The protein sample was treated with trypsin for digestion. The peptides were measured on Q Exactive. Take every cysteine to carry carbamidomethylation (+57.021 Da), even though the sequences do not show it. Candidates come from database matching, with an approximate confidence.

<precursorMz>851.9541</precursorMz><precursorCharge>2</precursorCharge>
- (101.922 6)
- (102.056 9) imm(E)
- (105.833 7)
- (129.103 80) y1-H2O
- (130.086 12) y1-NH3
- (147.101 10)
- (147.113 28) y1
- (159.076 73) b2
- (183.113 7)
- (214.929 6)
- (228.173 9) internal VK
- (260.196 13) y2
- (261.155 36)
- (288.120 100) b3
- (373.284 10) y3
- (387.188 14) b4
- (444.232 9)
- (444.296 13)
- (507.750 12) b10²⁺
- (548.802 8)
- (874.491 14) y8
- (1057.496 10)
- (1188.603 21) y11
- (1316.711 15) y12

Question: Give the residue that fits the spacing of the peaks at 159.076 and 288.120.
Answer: Observed 129.044, residue mass 129.043, matched to glutamate (E).

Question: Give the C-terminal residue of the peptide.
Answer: Residue: lysine (K).

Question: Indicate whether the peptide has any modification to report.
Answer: Nope.

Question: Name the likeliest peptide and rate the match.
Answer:
#1 SAEVKENAANSTQLIK (prob. 99%)

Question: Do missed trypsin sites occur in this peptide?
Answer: 1; cleavage was missed after K5.

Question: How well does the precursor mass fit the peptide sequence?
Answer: Error in ppm: +2.3 (calculated m/z 851.9521).